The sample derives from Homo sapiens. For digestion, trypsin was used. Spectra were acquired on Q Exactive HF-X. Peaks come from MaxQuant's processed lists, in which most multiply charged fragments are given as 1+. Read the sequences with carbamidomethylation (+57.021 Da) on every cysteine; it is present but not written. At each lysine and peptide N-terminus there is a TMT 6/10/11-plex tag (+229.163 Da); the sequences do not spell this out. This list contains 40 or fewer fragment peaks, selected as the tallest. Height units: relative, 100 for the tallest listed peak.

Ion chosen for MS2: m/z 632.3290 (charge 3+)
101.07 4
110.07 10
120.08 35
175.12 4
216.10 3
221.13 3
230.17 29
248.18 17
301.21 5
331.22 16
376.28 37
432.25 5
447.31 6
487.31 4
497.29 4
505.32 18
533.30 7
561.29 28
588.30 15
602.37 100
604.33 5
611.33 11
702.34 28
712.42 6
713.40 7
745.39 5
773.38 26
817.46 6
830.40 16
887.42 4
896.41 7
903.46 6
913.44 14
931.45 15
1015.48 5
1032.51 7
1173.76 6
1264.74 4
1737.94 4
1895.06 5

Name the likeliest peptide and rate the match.
TPCNAGTFSQPEK (confident)

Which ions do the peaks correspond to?
y3 602.37 | y1 376.28 | imm F 120.08 | tag ion 230.17 | b4 702.34 | b5 773.38 | y2 505.32 | b1 331.22 | b6 830.40 | b3 588.30 | b7 931.45 | b7-H2O 913.44 | y7^2 533.30 | y4-NH3 713.40 | y4-H2O 712.42 | a7 903.46 | y5 817.46 | a5 745.39 | imm Q 101.07 | y2-H2O 487.31 | SQ internal 216.10

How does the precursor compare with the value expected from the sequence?
The mass error is -0.5 ppm, as the calculated m/z is 632.3293.

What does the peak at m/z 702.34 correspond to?
What appears at m/z 702.34 is b4, namely the first 4 residues (TPCN), charge 1+.

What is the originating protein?
Mitotic checkpoint protein BUB3 (BUB3, O43684), residues 127 to 139.